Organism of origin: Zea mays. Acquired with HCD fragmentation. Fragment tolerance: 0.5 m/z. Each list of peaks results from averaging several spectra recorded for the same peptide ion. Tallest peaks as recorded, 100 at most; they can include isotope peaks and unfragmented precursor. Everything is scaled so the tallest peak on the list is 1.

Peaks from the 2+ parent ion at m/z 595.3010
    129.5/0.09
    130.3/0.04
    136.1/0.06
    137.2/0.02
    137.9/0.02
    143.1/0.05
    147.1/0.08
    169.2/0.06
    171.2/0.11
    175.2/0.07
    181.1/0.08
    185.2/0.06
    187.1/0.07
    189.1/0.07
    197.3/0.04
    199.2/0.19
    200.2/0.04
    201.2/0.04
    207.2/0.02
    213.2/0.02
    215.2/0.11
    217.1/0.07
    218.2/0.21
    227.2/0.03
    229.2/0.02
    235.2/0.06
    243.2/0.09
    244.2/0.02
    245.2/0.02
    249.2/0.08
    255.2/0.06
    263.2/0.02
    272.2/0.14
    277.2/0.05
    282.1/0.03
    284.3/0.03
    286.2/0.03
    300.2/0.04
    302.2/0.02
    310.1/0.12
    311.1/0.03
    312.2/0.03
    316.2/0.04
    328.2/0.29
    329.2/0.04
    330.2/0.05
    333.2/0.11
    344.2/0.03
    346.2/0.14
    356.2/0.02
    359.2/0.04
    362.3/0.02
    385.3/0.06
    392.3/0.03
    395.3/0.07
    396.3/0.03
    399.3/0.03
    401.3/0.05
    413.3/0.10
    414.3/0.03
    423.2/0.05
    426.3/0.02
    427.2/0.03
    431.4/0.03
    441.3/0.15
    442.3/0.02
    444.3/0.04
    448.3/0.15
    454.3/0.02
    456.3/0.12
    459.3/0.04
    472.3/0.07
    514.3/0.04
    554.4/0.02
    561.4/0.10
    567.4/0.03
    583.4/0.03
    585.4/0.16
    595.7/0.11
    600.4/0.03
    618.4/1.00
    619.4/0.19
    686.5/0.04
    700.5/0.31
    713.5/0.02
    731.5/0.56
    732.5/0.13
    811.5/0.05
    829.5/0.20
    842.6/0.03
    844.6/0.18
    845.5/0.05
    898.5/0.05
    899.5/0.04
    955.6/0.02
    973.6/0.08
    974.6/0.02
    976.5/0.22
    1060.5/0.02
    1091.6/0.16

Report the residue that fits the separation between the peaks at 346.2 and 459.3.
The step is 113.1; leucine or isoleucine (L/I) has residue mass 113.1 and matches it.

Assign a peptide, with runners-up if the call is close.
ESELLGLDDAK
Certainty: 0.99

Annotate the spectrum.
y1 at 147.1 | a2 at 189.1 | b2-H2O at 199.2 | b2 at 217.1 | y2 at 218.2 | y5-H2O++ at 272.2 | y3-NH3 at 316.2 | b3-H2O at 328.2 | y3 at 333.2 | b3 at 346.2 | b4-H2O at 441.3 | b4-H2O isotope at 442.3 | y4 at 448.3 | b4 at 459.3 | b5-H2O at 554.4 | y5 at 561.4 | y6-H2O at 600.4 | y6 at 618.4 | y6 isotope at 619.4 | y7-H2O at 713.5 | y7 at 731.5 | y7 isotope at 732.5 | a8 at 829.5 | y8 at 844.6 | y8 isotope at 845.5 | y9-H2O at 955.6 | y9 at 973.6 | y9 isotope at 974.6

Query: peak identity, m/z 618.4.
mz=618.4; ion=y6; description=the last 6 residues (GLDDAK), charge 1+